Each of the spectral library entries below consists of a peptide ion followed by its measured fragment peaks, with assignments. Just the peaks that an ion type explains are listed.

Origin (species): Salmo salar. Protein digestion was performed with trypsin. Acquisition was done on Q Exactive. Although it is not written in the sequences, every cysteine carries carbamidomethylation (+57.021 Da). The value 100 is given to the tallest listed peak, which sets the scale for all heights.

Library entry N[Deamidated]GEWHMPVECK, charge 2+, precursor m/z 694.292
159.091  38% = immonium W
269.106  19% = internal-HM
302.098  24% = b3
307.143  72% = y2
324.145  17% = internal-WH
418.175  33% = y3-H2O
436.186  22% = y3
450.707  9% = y7²⁺
486.201  10% = internal-PVEC
488.176  10% = b4
597.237  18% = a5
625.237  54% = b5
632.306  100% = y5
685.778  6% = p-NH3²⁺
728.281  8% = a6
738.267  4% = b6-H2O
756.275  51% = b6
763.346  45% = y6
853.336  3% = b7
900.404  24% = y7
1081.435  9% = b9
Assignment confidence: confident, 98%

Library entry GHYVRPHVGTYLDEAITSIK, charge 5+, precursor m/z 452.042
167.092  14% = a2
195.088  72% = b2
260.196  26% = y2
272.175  21% = y5-H2O²⁺
281.184  3% = y5²⁺
347.228  38% = y3
358.151  31% = b3
392.179  5% = internal-YLD
424.219  28% = b7²⁺
457.218  9% = b4
473.753  17% = b8²⁺
499.251  8% = b13³⁺
502.266  25% = b9²⁺
543.783  100% = b10-H2O²⁺
552.788  77% = b10²⁺
561.360  60% = y5
613.321  24% = b5
625.315  47% = b11-H2O²⁺
625.818  50% = b11-H2O²⁺+i
690.862  21% = b12²⁺
739.365  9% = b13-H2O²⁺
748.373  65% = b13²⁺
748.875  73% = b13²⁺+i
847.431  23% = b7
918.501  5% = a8
946.506  8% = b8
Assignment confidence: confident, 99%

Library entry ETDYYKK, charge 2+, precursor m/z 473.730
275.207  71% = y2
328.112  29% = b3-H2O
346.124  42% = b3
380.145  46% = internal-TDY
438.271  56% = y3
464.724  41% = p-H2O²⁺
543.208  12% = internal-TDYY
601.333  67% = y4
654.233  4% = b5-H2O
716.360  69% = y5
799.394  7% = y6-H2O
817.406  100% = y6
Assignment confidence: confident, 99%